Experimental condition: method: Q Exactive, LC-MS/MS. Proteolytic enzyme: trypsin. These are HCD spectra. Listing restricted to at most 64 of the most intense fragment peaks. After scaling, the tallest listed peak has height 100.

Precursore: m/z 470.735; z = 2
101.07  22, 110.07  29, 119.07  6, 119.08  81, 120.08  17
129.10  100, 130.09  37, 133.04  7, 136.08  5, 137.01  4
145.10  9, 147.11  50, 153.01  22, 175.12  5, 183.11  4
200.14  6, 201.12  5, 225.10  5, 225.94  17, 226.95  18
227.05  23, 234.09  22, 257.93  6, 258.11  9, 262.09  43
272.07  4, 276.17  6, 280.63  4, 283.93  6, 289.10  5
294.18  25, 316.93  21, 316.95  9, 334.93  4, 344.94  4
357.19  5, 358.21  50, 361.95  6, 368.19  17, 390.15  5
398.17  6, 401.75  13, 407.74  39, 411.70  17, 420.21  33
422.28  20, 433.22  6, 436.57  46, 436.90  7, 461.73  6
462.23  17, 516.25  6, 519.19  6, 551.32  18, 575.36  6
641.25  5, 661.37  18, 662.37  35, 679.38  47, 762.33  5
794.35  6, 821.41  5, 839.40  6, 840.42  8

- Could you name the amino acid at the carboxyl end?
  Residue: lysine (K).

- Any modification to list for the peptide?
  Yes - carbamidomethylation on C2.

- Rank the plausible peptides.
  * TC(+57.02)QEKFK: 0.99

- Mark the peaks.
  immonium Q	101.07
immonium F	120.08
y1-H2O	129.10
y1-NH3	130.09
immonium C(cam)	133.04
y1	147.11
a2	234.09
b2	262.09
y2-H2O	276.17
y2	294.18
y6-NH3^2	411.70
y6^2	420.21
y3	422.28
precursor-H2O^2	461.73
b4	519.19
y4	551.32
y5-H2O	661.37
y5	679.38
b6	794.35
y6-H2O	821.41
y6	839.40

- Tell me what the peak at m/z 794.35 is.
  That peak, m/z 794.35, is b6: the first 6 residues (TCQEKF), charge 1+.